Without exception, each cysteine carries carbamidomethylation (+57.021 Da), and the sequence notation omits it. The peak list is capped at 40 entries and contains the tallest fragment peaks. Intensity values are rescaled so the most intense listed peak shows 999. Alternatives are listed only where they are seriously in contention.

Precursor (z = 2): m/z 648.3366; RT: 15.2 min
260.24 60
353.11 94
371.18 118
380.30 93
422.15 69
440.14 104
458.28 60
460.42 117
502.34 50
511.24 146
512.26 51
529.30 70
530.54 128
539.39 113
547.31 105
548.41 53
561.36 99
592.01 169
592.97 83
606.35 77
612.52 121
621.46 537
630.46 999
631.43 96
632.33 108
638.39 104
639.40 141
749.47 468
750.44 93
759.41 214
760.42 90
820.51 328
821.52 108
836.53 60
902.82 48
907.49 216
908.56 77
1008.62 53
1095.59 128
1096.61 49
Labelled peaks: 460.42 is y4 | 561.36 is y5 +T | 749.47 is y7 +TS | 820.51 is y8 +A | 907.49 is y9 +S | 1008.62 is y10 +T | 1095.59 is y11 +S | 547.31 is b6 | 836.53 is b9 +TST | 539.39 is y11-H2O++ | 371.18 is b4-H2O | 458.28 is b5-H2O | 529.30 is b6-H2O | 639.40 is parent-H2O++ | 750.44 is y7 iso1 | 821.52 is y8 iso1 | 908.56 is y9 iso1 | 1096.61 is y11 iso1
Peptide candidates:
1. EASTSATSTSLLK (very high, 99%)
Modifications: none; Monoisotopic mass: 1294.6616 Da; Precursor error: -2.3 ppm; Cleavages seen: 7 of 12; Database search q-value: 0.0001; Source protein: Methyltransferase (Tb11.02.2710, Q385R2); Protein positions: 720-732; Organism: Trypanosoma brucei; Neutral mass: 1294.659 Da

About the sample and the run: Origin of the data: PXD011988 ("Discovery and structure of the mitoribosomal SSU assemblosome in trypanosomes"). Sample origin: Trypanosoma brucei brucei TREU927. Proteolytic enzyme: trypsin. Measurements were performed with LTQ Orbitrap Elite as the instrument. Fragment tolerance: 0.5 m/z.